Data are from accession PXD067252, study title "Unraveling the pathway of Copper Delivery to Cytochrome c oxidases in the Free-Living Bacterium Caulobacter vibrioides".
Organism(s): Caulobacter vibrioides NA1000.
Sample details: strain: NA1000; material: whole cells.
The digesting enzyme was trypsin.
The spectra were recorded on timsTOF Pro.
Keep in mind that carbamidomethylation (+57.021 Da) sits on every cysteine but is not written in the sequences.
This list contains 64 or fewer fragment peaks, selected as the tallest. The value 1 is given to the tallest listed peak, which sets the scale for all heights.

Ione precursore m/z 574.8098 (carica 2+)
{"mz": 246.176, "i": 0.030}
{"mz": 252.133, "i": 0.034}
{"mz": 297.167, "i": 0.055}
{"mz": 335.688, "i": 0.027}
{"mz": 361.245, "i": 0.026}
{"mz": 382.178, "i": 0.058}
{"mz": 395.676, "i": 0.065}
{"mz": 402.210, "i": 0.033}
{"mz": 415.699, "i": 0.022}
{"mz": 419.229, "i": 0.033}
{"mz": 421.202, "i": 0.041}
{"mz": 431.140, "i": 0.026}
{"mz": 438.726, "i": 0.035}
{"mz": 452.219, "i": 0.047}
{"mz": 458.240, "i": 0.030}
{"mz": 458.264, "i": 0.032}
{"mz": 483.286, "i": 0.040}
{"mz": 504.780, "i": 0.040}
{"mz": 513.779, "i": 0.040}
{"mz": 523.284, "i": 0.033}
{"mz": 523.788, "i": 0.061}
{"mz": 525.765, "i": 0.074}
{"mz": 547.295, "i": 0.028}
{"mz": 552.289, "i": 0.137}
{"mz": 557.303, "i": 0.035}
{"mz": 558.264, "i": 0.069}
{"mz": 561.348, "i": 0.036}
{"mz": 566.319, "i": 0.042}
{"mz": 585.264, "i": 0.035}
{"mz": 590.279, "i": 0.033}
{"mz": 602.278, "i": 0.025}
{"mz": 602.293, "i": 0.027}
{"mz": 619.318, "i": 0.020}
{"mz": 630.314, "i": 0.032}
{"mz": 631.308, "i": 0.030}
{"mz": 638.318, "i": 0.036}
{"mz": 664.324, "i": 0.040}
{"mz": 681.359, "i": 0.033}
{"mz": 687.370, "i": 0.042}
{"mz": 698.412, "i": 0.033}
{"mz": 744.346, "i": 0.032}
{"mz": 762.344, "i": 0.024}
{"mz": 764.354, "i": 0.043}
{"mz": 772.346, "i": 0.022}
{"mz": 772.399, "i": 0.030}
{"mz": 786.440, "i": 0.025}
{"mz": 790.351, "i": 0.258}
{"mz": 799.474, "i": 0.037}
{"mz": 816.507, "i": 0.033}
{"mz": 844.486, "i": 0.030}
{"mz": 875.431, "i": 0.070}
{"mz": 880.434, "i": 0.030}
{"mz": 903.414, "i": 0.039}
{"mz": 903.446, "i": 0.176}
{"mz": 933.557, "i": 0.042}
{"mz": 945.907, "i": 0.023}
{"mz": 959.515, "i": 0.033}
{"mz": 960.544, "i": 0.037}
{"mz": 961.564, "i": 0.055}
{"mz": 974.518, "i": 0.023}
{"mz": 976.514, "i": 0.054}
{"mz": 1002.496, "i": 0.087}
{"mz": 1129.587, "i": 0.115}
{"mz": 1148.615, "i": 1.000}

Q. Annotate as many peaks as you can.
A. 246.176 y2 | 816.507 y7 | 960.544 y9 | 590.279 b6 | 790.351 b8 | 395.676 b8²⁺ | 903.446 b9 | 452.219 b9²⁺ | 1002.496 b10 | 698.412 y6-NH3 | 799.474 y7-NH3 | 772.346 b8-H2O | 875.431 a9 | 402.210 GSTR internal

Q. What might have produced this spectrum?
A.
- GMGSTRAELVK 0.99

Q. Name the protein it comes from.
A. Cell division protein DipM (dipM, A0A0H3C9Q9), residues 137 to 147.

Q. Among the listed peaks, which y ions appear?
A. y2, y7 and y9.